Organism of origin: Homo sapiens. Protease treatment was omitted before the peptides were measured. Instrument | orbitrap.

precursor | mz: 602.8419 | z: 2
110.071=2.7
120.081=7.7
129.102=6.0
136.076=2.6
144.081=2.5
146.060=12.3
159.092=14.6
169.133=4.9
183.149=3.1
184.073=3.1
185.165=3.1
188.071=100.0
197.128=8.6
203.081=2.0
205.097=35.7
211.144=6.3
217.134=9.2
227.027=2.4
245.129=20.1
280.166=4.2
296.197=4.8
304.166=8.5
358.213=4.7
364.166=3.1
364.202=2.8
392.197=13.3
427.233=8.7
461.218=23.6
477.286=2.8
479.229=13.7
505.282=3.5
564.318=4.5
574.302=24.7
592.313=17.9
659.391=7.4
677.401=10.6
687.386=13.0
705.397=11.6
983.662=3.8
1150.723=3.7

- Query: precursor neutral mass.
  The expression (m/z − 1.00728) × 2 evaluates to 1203.669 Da.

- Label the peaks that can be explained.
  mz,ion
205.097,y(1) +W
304.166,y(2) +V
211.144,b(2) +IP
358.213,b(3) +F
505.282,b(4) +F
592.313,b(5) +S
705.397,b(6) +I
574.302,b(5)-18
687.386,b(6)-18
183.149,a(2)
477.286,a(4)
564.318,a(5)
677.401,a(6)
296.197,int(PVV)
392.197,int(PFF)
479.229,int(PFFS)
120.081,imm. F
159.092,imm. W

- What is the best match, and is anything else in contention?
  IPFFSIPVVW (confident, 99%)

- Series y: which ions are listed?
  y1 and y2.

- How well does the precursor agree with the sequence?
  Theory gives m/z 602.8419; the error is then 0.0 ppm.

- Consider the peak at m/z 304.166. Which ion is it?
  The peak at m/z 304.166 comes from y(2), that is, the last 2 residues (VW), charge 1+.